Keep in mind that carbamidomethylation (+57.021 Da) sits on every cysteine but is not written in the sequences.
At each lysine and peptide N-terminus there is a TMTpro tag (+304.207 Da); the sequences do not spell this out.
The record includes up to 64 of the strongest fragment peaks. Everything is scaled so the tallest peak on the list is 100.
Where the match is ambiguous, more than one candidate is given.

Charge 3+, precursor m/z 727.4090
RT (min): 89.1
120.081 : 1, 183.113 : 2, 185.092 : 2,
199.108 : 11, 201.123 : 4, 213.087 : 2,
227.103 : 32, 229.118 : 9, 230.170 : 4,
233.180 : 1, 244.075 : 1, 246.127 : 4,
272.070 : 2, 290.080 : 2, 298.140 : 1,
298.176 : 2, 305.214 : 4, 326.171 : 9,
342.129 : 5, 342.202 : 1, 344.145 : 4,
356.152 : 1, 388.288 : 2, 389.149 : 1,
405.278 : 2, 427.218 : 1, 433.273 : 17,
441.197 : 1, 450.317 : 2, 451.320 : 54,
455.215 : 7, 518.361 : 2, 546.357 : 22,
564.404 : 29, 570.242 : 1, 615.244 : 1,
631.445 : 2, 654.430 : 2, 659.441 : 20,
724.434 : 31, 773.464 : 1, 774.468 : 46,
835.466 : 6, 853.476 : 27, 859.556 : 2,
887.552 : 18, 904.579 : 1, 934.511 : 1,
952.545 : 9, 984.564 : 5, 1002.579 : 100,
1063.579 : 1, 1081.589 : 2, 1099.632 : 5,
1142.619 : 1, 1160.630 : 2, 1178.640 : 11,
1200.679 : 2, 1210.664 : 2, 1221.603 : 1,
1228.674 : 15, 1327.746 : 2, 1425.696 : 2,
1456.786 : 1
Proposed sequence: QLLDLDPEVECLK
Confidence: 99%
Mods: only the fixed ones; Monoisotopic mass: 2179.2056 Da; Matched intensity: 94%; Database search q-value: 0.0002; Source protein: Golgi phosphoprotein 3 (Golph3, Q9ERE4); Position in protein: 270-282; Residues whose order the peaks leave open: none
Assignments:
| m/z | ion |
|---|---|
| 185.092 | DP-28 internal |
| 199.108 | PE-28 internal |
| 201.123 | LD-28 internal |
| 213.087 | DP internal |
| 227.103 | PE internal |
| 229.118 | LD internal |
| 272.070 | EC-18 internal |
| 290.080 | EC internal |
| 305.214 | cleaved tag |
| 326.171 | LDP internal |
| 342.129 | DPE internal |
| 342.202 | LLD internal |
| 344.145 | DLD internal |
| 389.149 | VEC internal |
| 405.278 | a1 |
| 433.273 | b1 |
| 441.197 | DLDP internal |
| 451.320 | y1 |
| 455.215 | LDPE internal |
| 518.361 | a2 |
| 546.357 | b2 |
| 564.404 | y2 |
| 615.244 | PEVEC internal |
| 631.445 | a3 |
| 659.441 | b3 |
| 724.434 | y3 |
| 774.468 | b4 |
| 835.466 | y4-18 |
| 853.476 | y4 |
| 859.556 | a5 |
| 887.552 | b5 |
| 952.545 | y5 |
| 984.564 | b6-18 |
| 1002.579 | b6 |
| 1063.579 | y6-18 |
| 1081.589 | y6 |
| 1099.632 | b7 |
| 1160.630 | y7-18 |
| 1178.640 | y7 |
| 1200.679 | a8 |
| 1210.664 | b8-18 |
| 1228.674 | b8 |
| 1327.746 | b9 |
| 1456.786 | b10 |

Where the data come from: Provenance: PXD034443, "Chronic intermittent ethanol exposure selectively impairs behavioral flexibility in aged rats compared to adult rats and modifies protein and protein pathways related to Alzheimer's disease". The material is from Rattus norvegicus. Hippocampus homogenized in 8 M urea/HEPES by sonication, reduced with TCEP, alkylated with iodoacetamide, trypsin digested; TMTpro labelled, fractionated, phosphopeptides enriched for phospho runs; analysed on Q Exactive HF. Conditions of this sample: material: hippocampus; time: young adult (8 weeks old at start); tmt mix: ethanol gavage and water gavage rats; fraction: 22. The proteins underwent trypsin digestion. Analysis was carried out on Q Exactive HF.